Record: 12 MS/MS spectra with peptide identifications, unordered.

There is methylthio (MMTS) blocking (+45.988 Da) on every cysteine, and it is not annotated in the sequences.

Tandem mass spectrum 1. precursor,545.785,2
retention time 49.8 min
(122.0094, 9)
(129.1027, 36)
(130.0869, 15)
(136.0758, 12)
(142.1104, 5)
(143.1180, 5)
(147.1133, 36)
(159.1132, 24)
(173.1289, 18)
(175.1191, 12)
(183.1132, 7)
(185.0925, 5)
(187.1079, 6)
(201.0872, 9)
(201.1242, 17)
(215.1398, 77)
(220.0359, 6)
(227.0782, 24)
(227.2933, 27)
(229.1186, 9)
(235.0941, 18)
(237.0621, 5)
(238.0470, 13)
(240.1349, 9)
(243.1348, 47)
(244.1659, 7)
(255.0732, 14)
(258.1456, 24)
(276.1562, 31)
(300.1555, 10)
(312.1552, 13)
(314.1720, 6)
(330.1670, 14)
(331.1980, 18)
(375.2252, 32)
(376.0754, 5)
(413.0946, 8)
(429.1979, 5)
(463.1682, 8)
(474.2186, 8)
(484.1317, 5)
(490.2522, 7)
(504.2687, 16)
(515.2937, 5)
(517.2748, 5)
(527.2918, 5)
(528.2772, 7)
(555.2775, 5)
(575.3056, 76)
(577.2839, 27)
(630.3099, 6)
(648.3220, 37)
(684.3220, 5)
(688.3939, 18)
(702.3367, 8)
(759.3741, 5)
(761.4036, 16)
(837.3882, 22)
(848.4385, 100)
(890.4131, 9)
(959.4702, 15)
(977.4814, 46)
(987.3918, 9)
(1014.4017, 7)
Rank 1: IESLASDVEK - confident, 99%
Calculated monoisotopic mass: 1089.5554 Da
Stretches of unproven order: none
Fragment annotation: y8 at 848.4385, a2 at 215.1398, b2 at 243.1348, y9 at 977.4814, y6 at 648.3220, y1-H2O at 129.1027, y1 at 147.1133, y3 at 375.2252, y2 at 276.1562, y5 at 577.2839, y2-H2O at 258.1456, int SL-CO at 173.1289, int SL at 201.1242, y7 at 761.4036, y1-NH3 at 130.0869, y9-H2O at 959.4702, b3 at 330.1670, b3-H2O at 312.1552, int VE at 229.1186, int SL-H2O at 183.1132, y4 at 490.2522, y6-H2O at 630.3099

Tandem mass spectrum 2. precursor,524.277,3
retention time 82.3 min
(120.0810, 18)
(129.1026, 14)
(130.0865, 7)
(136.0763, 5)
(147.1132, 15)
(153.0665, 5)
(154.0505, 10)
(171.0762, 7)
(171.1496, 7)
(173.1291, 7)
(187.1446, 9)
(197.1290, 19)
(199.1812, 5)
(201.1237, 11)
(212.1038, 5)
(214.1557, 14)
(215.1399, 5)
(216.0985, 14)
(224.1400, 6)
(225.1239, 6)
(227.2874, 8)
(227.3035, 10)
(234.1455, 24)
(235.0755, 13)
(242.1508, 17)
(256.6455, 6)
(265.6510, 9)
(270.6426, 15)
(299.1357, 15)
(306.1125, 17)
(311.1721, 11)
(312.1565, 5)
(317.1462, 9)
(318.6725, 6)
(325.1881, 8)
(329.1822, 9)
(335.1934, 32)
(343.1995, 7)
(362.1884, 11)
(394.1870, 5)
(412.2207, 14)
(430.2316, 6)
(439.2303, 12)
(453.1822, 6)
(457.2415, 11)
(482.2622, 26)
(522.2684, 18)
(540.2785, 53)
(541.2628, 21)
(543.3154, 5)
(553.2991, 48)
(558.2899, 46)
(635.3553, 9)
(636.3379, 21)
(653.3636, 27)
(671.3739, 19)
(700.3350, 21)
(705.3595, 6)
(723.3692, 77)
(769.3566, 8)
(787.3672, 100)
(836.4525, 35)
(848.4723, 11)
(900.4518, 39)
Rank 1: QLSQTLISM(+15.99)AFTSK - confident, 99%
Calculated monoisotopic mass: 1569.8072 Da
Stretches of unproven order: Q1-L2
Fragment annotation: y7 at 787.3672, y7-CH4SO at 723.3692, b5-H2O at 540.2785, y5 at 553.2991, b5 at 558.2899, y8 at 900.4518, y8-CH4SO at 836.4525, y3 at 335.1934, b6-H2O at 653.3636, y4 at 482.2622, y2 at 234.1455, y6 at 700.3350, y6-CH4SO at 636.3379, b5-NH3 at 541.2628, b6 at 671.3739, int TL-H2O at 197.1290, immonium F at 120.0810, int SM(+15.99)A at 306.1125, b2 at 242.1508, int SQT-H2O at 299.1357, y1 at 147.1132, a2 at 214.1557, y1-H2O at 129.1026, int SQ at 216.0985, int SM(+15.99) at 235.0755, b4-H2O at 439.2303, int LS at 201.1237, b3-H2O at 311.1721, y7-CH4SO++ at 362.1884, b4 at 457.2415, b3 at 329.1822, int TL-CO at 187.1446, int SQT at 317.1462, int QTL-H2O at 325.1881, y7-H2O at 769.3566, y1-NH3 at 130.0865, int LS-CO at 173.1291, int QTL at 343.1995, b2-NH3 at 225.1239, b2-H2O at 224.1400, int LSQT at 430.2316, int SM(+15.99)AF at 453.1822, y7++ at 394.1870, int TL at 215.1399, b3-NH3 at 312.1565

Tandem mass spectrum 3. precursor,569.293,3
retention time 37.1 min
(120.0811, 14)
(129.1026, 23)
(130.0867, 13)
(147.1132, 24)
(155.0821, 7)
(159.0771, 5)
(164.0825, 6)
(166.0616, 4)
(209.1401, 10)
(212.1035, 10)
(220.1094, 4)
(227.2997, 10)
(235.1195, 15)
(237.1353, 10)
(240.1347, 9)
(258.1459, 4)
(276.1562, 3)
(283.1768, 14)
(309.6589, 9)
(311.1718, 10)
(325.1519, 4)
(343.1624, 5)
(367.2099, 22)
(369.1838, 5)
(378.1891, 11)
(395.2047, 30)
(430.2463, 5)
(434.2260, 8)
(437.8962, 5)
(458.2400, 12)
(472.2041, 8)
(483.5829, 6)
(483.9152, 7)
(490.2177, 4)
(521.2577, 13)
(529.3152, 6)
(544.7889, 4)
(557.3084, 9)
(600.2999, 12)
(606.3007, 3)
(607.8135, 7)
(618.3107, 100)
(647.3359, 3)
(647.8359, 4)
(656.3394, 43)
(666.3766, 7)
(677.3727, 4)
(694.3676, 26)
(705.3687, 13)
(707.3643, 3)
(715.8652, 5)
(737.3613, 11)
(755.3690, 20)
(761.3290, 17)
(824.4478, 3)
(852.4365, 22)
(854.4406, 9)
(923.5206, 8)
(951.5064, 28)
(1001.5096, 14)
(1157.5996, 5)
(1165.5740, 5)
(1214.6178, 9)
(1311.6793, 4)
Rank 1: ASVHPGGVFVHPSGTEK - confident, 99%
Calculated monoisotopic mass: 1704.8584 Da
Stretches of unproven order: A1-S2, G14-T15
Fragment annotation: y6 at 618.3107, y13++ at 656.3394, b4 at 395.2047, b10 at 951.5064, y1 at 147.1132, y1-H2O at 129.1026, a4 at 367.2099, b9 at 852.4365, y7 at 755.3690, int HP at 235.1195, immonium F at 120.0811, y9 at 1001.5096, y5 at 521.2577, y1-NH3 at 130.0867, b8 at 705.3687, y6-H2O at 600.2999, int PGGVF at 458.2400, y7++ at 378.1891, y7-H2O at 737.3613, int VH at 237.1353, int PGG at 212.1035, int PGGV at 311.1718, int VH-CO at 209.1401, y8 at 854.4406, y12 at 1214.6178, b3-H2O at 240.1347, int PGGVFV at 557.3084, y6++ at 309.6589, int PSGTE at 472.2041, y4 at 434.2260, y14+++ iso1 at 483.9152, y12++ at 607.8135, int PG at 155.0821, y14+++ at 483.5829, int PSGT at 343.1624, b15++ at 715.8652, y11 at 1157.5996, b2 at 159.0771, y7-H2O++ at 369.1838, b3 at 258.1459, a8 at 677.3727, b11++ at 544.7889, y13-H2O++ iso1 at 647.8359, y13 at 1311.6793, y13-H2O++ at 647.3359, y2 at 276.1562, a9 at 824.4478, b7 at 606.3007

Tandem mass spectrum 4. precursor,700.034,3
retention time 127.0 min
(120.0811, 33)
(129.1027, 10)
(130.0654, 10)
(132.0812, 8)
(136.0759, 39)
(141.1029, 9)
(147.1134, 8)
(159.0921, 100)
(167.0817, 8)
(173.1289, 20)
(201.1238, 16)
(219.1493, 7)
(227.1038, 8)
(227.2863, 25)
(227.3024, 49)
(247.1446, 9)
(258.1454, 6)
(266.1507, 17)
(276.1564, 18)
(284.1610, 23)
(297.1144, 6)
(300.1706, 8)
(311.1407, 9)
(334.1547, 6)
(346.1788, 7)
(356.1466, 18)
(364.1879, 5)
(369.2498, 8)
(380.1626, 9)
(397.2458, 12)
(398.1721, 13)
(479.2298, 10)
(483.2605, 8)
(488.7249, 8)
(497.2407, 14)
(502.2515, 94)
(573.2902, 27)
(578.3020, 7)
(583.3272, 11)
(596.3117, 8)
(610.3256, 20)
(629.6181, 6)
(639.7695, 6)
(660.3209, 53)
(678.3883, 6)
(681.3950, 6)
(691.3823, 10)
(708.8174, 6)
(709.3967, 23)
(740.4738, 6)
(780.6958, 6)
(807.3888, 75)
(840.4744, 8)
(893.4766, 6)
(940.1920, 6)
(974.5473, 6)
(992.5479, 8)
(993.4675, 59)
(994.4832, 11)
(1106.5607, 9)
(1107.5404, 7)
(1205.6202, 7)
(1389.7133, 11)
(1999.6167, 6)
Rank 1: LSYFVVPSVIWFSAPEEK - confident, 99%
Calculated monoisotopic mass: 2097.0823 Da
Stretches of unproven order: L1-S2, F4-V5, P7-S8, P15-E16
Fragment annotation: immonium W at 159.0921, y4 at 502.2515, y7 at 807.3888, y8 at 993.4675, y6 at 660.3209, immonium Y at 136.0759, immonium F at 120.0811, y5 at 573.2902, int VPS at 284.1610, b6 at 709.3967, b5 at 610.3256, a2 at 173.1289, int PEE at 356.1466, y2 at 276.1564, int VPS-H2O at 266.1507, b2 at 201.1238, y8++ at 497.2407, int SYF at 398.1721, int PSVI at 397.2458, int PSVIW at 583.3272, y12 at 1389.7133, y1-H2O at 129.1027, b6-H2O at 691.3823, int YF at 311.1407, int SYF-H2O at 380.1626, y9 at 1106.5607, int FV at 247.1446, b9 at 992.5479, int IW at 300.1706, int PE at 227.1038, y1 at 147.1134, y8-NH3++ at 488.7249, b3-H2O at 346.1788, y10 at 1205.6202, int FV-CO at 219.1493, b8 at 893.4766, int WF at 334.1547, y2-H2O at 258.1454, b9-H2O at 974.5473, a6 at 681.3950, b3 at 364.1879

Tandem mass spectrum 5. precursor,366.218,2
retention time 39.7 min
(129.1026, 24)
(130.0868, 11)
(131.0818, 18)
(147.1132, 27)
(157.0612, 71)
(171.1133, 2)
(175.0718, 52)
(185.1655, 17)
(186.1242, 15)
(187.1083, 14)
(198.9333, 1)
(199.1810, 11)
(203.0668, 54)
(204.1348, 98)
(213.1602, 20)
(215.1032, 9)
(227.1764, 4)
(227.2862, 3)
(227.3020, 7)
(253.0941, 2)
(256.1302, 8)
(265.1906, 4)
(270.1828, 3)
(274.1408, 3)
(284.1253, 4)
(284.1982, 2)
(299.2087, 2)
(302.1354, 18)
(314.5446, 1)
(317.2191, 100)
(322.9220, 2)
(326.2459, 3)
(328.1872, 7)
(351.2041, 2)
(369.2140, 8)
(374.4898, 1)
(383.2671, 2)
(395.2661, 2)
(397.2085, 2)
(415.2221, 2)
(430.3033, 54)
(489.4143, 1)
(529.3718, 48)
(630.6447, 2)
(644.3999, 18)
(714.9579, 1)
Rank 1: SDVILGK - confident, 99%
Calculated monoisotopic mass: 730.4225 Da
Stretches of unproven order: none
Fragment annotation: y3 at 317.2191, y2 at 204.1348, b2 at 203.0668, y4 at 430.3033, a2 at 175.0718, y5 at 529.3718, y1 at 147.1132, y1-H2O at 129.1026, int VI at 213.1602, b3 at 302.1354, y6 at 644.3999, int VI-CO at 185.1655, y2-H2O at 186.1242, y2-NH3 at 187.1083, int IL-CO at 199.1810, y1-NH3 at 130.0868, int DV at 215.1032, int DVI at 328.1872, int IL at 227.1764, b3-H2O at 284.1253, y5++ at 265.1906, int VIL at 326.2459, a3 at 274.1408, b4 at 415.2221, y3-H2O at 299.2087, int VILG at 383.2671, int ILG at 284.1982, int LG at 171.1133, b4-H2O at 397.2085

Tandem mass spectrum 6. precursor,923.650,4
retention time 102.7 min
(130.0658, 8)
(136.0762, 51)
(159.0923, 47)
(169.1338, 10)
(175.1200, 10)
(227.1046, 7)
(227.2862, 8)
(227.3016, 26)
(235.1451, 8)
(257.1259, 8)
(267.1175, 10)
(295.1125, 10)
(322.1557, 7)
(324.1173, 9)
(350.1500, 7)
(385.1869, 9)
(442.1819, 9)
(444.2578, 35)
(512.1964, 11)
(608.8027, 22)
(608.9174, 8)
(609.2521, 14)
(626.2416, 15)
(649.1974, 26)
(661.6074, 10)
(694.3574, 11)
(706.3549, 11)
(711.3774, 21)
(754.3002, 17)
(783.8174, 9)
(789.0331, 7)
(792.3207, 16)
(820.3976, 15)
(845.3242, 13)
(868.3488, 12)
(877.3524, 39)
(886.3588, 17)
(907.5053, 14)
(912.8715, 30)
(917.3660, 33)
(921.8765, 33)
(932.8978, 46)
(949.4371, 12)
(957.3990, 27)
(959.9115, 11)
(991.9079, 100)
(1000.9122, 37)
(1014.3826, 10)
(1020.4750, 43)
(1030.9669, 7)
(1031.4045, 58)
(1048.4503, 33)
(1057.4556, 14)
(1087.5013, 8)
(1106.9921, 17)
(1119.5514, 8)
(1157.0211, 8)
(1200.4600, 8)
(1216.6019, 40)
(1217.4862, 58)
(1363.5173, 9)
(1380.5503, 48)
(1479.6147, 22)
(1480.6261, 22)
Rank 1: MYFLTAHHCGM(+15.99)GTASTAASIVVYWNYQNSTCR - confident, 98%
Calculated monoisotopic mass: 3690.5645 Da
Stretches of unproven order: M1-Y2, L4-A14, S15-T16, S29-T30
Fragment annotation: b19-H2O++ at 991.9079, y9 at 1217.4862, y8 at 1031.4045, immonium Y at 136.0762, y10 at 1380.5503, immonium W at 159.0923, b16-H2O++ at 877.3524, b19++ at 1000.9122, b20-H2O++ at 1048.4503, y7 at 917.3660, b17++ at 921.8765, b17-H2O++ at 912.8715, b18++ at 957.3990, y11 iso1 at 1480.6261, y11 at 1479.6147, b16++ at 886.3588, b21++ at 1106.9921, y6 at 754.3002, b14++ at 792.3207, y5 at 626.2416, y9++ at 609.2521, b20++ at 1057.4556, y4 at 512.1964, b2 at 295.1125, a2 at 267.1175, y8-NH3 at 1014.3826, y1 at 175.1200, y10-NH3 at 1363.5173, b3 at 442.1819, y2 at 324.1173, y9-NH3 at 1200.4600, int YW-CO at 322.1557, int YW at 350.1500

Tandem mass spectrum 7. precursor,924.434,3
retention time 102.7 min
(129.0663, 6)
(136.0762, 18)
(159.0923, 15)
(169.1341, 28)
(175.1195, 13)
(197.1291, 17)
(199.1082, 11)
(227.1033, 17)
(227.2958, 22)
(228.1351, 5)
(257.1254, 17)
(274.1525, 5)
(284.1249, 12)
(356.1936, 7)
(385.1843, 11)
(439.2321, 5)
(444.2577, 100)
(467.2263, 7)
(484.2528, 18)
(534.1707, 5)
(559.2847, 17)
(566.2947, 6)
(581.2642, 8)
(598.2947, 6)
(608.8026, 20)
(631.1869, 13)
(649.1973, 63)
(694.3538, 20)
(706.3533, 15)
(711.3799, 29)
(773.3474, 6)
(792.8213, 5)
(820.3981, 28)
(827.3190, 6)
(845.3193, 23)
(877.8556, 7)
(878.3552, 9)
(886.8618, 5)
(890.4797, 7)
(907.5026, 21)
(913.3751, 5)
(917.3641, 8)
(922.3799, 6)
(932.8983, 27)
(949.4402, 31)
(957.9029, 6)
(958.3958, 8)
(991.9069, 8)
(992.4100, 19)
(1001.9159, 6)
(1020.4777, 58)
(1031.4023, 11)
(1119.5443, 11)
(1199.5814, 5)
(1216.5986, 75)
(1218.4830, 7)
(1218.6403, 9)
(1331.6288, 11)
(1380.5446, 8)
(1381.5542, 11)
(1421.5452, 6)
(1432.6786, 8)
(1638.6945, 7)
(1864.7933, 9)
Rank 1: GAQQVNLPVPEGCTDPVAENFDPTAR - confident, 99%
Calculated monoisotopic mass: 2770.2691 Da
Stretches of unproven order: G1-A2, P8-V9, P10-E11, G12-C13, P23-A25
Fragment annotation: y4 at 444.2577, y11 at 1216.5986, int PEGCTD at 649.1973, y9 at 1020.4777, y8 at 949.4402, b7 at 711.3799, y7 at 820.3981, int PV-CO at 169.1341, y17++ at 932.8983, b9 at 907.5026, b7-NH3 at 694.3538, y11++ at 608.8026, b5 at 484.2528, b3 at 257.1254, y5 at 559.2847, int PE at 227.1033, int PV at 197.1291, y6 at 706.3533, y1 at 175.1195, int PEG at 284.1249, y12 at 1331.6288, b4 at 385.1843, y10 at 1119.5443, int PT at 199.1082, y17 at 1864.7933, b6-NH3 at 581.2642, y13 at 1432.6786, b5-NH3 at 467.2263, y15 at 1638.6945, int QQV at 356.1936, b9-NH3 at 890.4797, b6 at 598.2947, b2 at 129.0663, int PEGCT at 534.1707, y11-NH3 at 1199.5814, int QV at 228.1351

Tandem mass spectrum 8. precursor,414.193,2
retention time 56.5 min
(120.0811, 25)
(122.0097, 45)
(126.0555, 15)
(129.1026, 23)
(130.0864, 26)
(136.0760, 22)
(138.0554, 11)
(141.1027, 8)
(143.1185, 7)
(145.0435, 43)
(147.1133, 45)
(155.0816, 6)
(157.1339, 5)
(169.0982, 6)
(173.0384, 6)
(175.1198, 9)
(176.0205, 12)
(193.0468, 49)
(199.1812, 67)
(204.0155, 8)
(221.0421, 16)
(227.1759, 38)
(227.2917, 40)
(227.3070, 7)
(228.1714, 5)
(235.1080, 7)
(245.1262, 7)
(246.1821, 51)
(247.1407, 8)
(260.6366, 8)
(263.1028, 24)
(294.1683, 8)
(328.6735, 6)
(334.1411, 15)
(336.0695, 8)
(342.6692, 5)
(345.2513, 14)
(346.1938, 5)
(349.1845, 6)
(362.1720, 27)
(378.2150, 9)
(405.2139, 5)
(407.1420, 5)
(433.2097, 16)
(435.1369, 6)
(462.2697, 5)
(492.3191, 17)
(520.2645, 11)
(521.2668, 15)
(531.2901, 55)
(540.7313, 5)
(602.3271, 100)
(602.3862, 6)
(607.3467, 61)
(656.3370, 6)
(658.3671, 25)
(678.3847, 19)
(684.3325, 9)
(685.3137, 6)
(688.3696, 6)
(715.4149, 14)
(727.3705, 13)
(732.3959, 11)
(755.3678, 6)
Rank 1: CADFVVK - confident, 99%
Calculated monoisotopic mass: 826.3717 Da
Stretches of unproven order: none
Fragment annotation: y5 at 607.3467, y2 at 246.1821, a2 at 193.0468, a1 at 122.0097, y1 at 147.1133, int DFV at 362.1720, y1-NH3 at 130.0864, immonium F at 120.0811, y1-H2O at 129.1026, y6 at 678.3847, y4 at 492.3191, b2 at 221.0421, int ADFV at 433.2097, int ADF at 334.1411, y3 at 345.2513, b3 at 336.0695, y2-H2O at 228.1714

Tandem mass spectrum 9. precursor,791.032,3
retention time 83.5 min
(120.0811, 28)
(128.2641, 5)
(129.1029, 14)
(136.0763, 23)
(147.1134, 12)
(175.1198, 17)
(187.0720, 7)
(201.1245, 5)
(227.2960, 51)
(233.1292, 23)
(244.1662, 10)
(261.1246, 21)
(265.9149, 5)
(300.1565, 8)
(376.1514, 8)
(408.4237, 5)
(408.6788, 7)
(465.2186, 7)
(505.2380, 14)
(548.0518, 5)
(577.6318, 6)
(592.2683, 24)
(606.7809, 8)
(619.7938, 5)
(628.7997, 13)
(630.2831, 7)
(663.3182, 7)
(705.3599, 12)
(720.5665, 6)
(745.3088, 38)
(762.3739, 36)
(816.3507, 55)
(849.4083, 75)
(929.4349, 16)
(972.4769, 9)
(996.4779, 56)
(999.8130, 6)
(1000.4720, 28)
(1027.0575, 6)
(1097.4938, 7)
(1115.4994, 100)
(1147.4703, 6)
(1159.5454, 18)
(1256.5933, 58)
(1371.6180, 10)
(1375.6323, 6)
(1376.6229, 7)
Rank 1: DRASAEDALADPYFSGLSNSER - confident, 99%
Calculated monoisotopic mass: 2370.0724 Da
Stretches of unproven order: D1-E6, N19-E21
Fragment annotation: b11 at 1115.4994, y8 at 849.4083, y11 at 1256.5933, y9 at 996.4779, b8 at 816.3507, b7 at 745.3088, y7 at 762.3739, immonium F at 120.0811, b10 at 1000.4720, y5 at 592.2683, int PY-CO at 233.1292, immonium Y at 136.0763, int PY at 261.1246, y10 at 1159.5454, y1 at 175.1198, b9 at 929.4349, y4 at 505.2380, y11++ at 628.7997, y6 at 705.3599, y12 at 1371.6180, a10 at 972.4769, int DAL at 300.1565, int DPY at 376.1514, b12++ at 606.7809, b6 at 630.2831, b11-H2O at 1097.4938, b8++ at 408.6788, int DA at 187.0720, b9++ at 465.2186, b13 at 1375.6323, int LS at 201.1245, y11-H2O++ at 619.7938

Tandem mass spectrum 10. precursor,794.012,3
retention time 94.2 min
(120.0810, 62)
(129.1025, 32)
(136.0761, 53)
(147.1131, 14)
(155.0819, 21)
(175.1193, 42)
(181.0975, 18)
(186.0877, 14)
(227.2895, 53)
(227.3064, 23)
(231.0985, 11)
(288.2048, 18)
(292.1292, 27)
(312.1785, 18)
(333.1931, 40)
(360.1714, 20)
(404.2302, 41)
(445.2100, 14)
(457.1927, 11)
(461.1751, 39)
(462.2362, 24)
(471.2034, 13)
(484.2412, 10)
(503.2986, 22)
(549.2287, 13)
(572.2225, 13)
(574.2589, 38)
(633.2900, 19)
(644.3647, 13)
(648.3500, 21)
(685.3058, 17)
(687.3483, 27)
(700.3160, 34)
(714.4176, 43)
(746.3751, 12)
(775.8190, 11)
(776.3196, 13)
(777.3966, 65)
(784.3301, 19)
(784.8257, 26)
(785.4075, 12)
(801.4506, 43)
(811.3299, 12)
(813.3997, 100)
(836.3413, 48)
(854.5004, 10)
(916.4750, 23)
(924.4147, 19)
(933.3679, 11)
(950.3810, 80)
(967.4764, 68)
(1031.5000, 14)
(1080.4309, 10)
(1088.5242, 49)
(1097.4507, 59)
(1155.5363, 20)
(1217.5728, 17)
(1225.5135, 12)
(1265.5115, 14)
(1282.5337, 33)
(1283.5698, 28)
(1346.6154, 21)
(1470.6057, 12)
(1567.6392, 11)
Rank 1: KPETEDLPGMGQFNCLLCHR - probable, 90%
Calculated monoisotopic mass: 2379.0302 Da
Stretches of unproven order: K1-D6
Fragment annotation: b7 at 813.3997, y7 at 950.3810, b9 at 967.4764, immonium F at 120.0810, y8 at 1097.4507, y6 at 836.3413, y1 at 175.1193, y3 at 461.1751, y4 at 574.2589, b6 at 700.3160, y10 at 1282.5337, y5 at 687.3483, y13++ iso1 at 784.8257, int PG at 155.0819, b11 at 1155.5363, b12-H2O++ at 633.2900, y13++ at 784.3301, y2 at 312.1785, int PETEDL at 685.3058, y10-NH3 at 1265.5115, int GQ at 186.0877, y8++ at 549.2287, int PGMGQ at 471.2034, y13-NH3++ iso1 at 776.3196, int PETED at 572.2225, y12 at 1470.6057, y9 at 1225.5135, a7 at 785.4075, y13-NH3++ at 775.8190, y13 at 1567.6392, int ET at 231.0985, int PETE at 457.1927, b9++ at 484.2412, y8-NH3 at 1080.4309

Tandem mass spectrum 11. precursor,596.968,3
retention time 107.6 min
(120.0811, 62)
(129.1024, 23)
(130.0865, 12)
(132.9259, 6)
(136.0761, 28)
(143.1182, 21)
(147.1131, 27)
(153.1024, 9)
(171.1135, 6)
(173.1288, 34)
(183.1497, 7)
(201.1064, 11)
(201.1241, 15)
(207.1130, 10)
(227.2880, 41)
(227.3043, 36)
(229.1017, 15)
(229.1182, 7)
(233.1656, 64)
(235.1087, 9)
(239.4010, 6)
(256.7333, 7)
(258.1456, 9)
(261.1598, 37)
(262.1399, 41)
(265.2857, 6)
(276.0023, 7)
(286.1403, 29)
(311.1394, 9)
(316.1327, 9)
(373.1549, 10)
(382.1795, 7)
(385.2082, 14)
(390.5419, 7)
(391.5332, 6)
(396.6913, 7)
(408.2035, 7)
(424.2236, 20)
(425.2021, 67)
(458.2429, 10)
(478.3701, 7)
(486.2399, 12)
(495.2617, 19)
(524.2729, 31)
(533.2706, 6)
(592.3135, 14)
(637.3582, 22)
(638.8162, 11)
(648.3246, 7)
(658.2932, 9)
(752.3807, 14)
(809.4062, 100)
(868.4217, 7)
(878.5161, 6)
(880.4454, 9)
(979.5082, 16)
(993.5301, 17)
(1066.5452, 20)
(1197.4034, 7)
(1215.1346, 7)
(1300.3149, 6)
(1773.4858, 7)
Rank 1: LFYAPMSGIGDLVYDK - confident, 99%
Calculated monoisotopic mass: 1787.8804 Da
Stretches of unproven order: L1-F2, G8-I9
Fragment annotation: y7 at 809.4062, y3 at 425.2021, a2 at 233.1656, immonium F at 120.0811, y2 at 262.1399, b2 at 261.1598, y4 at 524.2729, int IGD at 286.1403, immonium Y at 136.0761, y1 at 147.1131, y1-H2O at 129.1024, y5 at 637.3582, int GI-CO at 143.1182, y10 at 1066.5452, b3 at 424.2236, b4 at 495.2617, y9 at 979.5082, int PM at 229.1017, int DL-CO at 201.1241, b5 at 592.3135, y6 at 752.3807, int GDLV at 385.2082, int PMSGI at 486.2399, y1-NH3 at 130.0865, y12-H2O++ at 638.8162, int PM-CO at 201.1064, int PMSG at 373.1549, int YA-CO at 207.1130, int PMS at 316.1327, int FY at 311.1394, int SGI at 258.1456, int YA at 235.1087, y7-NH3++ at 396.6913, int FYA at 382.1795, int DL at 229.1182, int GI at 171.1135

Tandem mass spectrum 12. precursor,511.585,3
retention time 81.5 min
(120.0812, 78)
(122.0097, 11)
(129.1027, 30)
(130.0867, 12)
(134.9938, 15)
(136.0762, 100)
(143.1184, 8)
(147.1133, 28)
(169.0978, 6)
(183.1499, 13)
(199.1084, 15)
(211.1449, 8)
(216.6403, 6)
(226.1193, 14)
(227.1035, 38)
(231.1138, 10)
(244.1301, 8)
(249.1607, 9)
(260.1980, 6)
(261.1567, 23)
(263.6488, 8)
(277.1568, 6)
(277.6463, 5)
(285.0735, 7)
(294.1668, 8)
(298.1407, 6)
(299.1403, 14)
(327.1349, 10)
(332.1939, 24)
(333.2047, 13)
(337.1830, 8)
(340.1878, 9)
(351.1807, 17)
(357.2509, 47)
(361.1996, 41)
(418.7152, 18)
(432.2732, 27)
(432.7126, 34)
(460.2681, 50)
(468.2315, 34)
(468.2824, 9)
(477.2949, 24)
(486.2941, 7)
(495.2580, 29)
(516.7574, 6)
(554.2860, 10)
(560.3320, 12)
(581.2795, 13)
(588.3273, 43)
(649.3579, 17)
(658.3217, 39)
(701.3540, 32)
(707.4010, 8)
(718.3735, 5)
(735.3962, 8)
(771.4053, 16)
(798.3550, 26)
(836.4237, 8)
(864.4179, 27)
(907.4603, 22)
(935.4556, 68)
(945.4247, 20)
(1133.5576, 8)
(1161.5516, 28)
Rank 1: RGFVQFCYEPIK - confident, 99%
Calculated monoisotopic mass: 1531.7316 Da
Stretches of unproven order: R1-F3
Fragment annotation: immonium Y at 136.0762, immonium F at 120.0812, b4 at 460.2681, y3 at 357.2509, b5 at 588.3273, b3 at 361.1996, y1-H2O at 129.1027, y1 at 147.1133, a4 at 432.2732, y6 at 798.3550, y7 at 945.4247, y5 at 649.3579, a3 at 333.2047, a5 at 560.3320, y1-NH3 at 130.0867, int EPI at 340.1878, y4-H2O at 468.2824, a6 at 707.4010, b6 at 735.3962, y4 at 486.2941, y2 at 260.1980, b6-NH3 at 718.3735

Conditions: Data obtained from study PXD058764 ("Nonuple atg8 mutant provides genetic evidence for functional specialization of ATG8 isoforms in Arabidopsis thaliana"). The material is from Arabidopsis thaliana. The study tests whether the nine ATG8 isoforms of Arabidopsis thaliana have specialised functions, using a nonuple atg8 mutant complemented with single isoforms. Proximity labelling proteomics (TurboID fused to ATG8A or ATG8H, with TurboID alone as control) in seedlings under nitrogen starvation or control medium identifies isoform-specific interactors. Cleavage enzyme: trypsin. Instrument = Orbitrap Exploris 480; fragmentation = HCD.